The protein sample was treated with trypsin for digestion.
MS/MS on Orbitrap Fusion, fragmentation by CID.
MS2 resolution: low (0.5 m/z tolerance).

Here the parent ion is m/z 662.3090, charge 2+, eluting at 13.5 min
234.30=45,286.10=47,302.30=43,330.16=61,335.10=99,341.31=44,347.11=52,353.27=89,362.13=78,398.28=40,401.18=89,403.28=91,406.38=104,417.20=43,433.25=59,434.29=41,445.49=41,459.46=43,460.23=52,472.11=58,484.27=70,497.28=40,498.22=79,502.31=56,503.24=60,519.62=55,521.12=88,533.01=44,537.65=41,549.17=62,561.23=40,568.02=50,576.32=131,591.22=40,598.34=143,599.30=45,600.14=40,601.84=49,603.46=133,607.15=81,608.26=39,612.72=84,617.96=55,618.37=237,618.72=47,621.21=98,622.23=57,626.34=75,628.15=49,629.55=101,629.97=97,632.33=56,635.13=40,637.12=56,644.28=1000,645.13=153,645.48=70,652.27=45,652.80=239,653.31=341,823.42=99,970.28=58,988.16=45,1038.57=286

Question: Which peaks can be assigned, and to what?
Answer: 362.13 -> y3 +SQK | 433.25 -> y4 +A | 561.23 -> y5 +Q | 823.42 -> y7 +M[Oxidation]D | 1038.57 -> y9 +SQ | 576.32 -> y10++ +I | 286.10 -> b3 +TAI | 403.28 -> y7-H2O++ | 484.27 -> b5-NH3 | 653.31 -> p-H2O++

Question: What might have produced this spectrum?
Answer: TAISQM[Oxidation]DQASQK
ID confidence: high, 98%

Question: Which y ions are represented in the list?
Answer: y3, y4, y5, y7, y9 and y10.

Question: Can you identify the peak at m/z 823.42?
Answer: Ion y7 is the peak at m/z 823.42: the last 7 residues (MDQASQK), charge 1+.

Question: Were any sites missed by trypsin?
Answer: No missed cleavages.